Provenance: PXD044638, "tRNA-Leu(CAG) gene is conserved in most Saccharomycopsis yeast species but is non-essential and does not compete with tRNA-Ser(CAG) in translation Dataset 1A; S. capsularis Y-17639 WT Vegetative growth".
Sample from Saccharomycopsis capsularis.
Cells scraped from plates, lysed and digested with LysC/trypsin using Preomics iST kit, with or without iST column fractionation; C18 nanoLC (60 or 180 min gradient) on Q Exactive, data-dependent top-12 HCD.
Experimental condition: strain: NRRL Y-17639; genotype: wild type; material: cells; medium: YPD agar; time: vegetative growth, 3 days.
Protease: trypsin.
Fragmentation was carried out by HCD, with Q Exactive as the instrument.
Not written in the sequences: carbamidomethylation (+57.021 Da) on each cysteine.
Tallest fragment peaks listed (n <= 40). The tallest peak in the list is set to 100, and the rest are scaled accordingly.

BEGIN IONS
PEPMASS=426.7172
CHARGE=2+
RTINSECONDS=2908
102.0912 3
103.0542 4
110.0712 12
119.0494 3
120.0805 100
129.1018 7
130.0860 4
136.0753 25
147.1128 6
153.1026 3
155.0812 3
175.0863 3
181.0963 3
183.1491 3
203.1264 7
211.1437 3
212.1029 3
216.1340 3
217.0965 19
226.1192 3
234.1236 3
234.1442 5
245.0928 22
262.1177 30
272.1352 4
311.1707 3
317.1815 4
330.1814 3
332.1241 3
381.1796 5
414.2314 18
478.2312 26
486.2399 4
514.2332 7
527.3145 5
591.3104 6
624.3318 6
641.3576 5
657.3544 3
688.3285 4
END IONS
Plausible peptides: {"FNLPM[Oxidation]SK": "firm"}
Source protein: Gvp36 protein (DASC09_048980, A0AAV5QTW2) | Position in protein: 192-198 | Precursor neutral mass: 851.420 Da
Annotated peaks: 147.1128 y1; 234.1442 y2; 381.1796 y3; 478.2312 y4; 591.3104 y5; 262.1177 b2; 129.1018 y1-H2O; 130.0860 y1-NH3; 216.1340 y2-H2O; 317.1815 y3-CH4SO; 414.2314 y4-CH4SO; 527.3145 y5-CH4SO; 641.3576 y6-CH4SO; 688.3285 y6-NH3; 245.0928 b2-NH3; 234.1236 a2; 183.1491 int LP-CO; 211.1437 int LP; 332.1241 int PM[Oxidation]S; 120.0805 immonium F